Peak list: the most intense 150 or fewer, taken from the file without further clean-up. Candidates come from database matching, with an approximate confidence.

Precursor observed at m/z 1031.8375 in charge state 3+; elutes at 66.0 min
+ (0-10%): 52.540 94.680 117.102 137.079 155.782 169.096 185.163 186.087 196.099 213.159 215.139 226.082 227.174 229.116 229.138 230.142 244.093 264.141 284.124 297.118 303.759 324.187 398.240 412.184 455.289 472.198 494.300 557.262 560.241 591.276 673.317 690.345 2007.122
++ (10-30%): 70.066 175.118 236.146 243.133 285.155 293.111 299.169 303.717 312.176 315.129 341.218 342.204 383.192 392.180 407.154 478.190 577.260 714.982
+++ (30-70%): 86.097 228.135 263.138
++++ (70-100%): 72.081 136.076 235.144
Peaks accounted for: 70.066 -> imm(P), 72.081 -> imm(V), 86.097 -> imm(L/I), 136.076 -> imm(Y), 137.079 -> imm(Y) isotope, 169.096 -> int(PA), 175.118 -> y1, 185.163 -> int(LV-28), 186.087 -> int(NA), 213.159 -> int(LV), 215.139 -> int(EI-28), 226.082 -> int(EN-18), 227.174 -> int(LL), 229.116 -> int(VE), 235.144 -> a2, 236.146 -> a2 isotope, 243.133 -> int(EI), 244.093 -> int(EN), 263.138 -> b2, 264.141 -> b2 isotope, 284.124 -> int(DPA), 285.155 -> int(AVN), 293.111 -> int(YE), 297.118 -> int(ENA-18), 299.169 -> int(NAL), 312.176 -> y2, 315.129 -> int(ENA), 342.204 -> int(LVE), 392.180 -> b3, 407.154 -> int(YEN), 412.184 -> int(PADQ), 478.190 -> int(YENA), 557.262 -> y4, 577.260 -> b5, 673.317 -> b6-17, 690.345 -> b6
Putative peptide: VYENALLVEIIENDPADQPAVNEMNHR
Certainty: fairly confident, 90%
Also possible: none
Mods: none
Calculated mass: 3092.4873 Da
Precursor mass error: +1.1 ppm
Matched intensity: 76%
Bond coverage: 7 of 26
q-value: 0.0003
Protein: DUF2187 domain-containing protein (FTRO_0021100, A0A3F3HE99)
Position in protein: 37-63
Protein's organism: Fructobacillus tropaeoli
Observed mass: 3092.491 Da
Stretches of unproven order: V1-Y2, N4-A5, L7-E23, M24-N25

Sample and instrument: This sample is of Fructobacillus tropaeoli origin. Experimental condition: strain: CRL 2034; material: cell-free extract; medium: MRSf; time: 24 h growth; extract: size-exclusion chromatography selenium peak fraction, trypsin digest. Proteolysis was carried out with trypsin. Peptides were fragmented with HCD and the spectra were recorded on Q Exactive HF.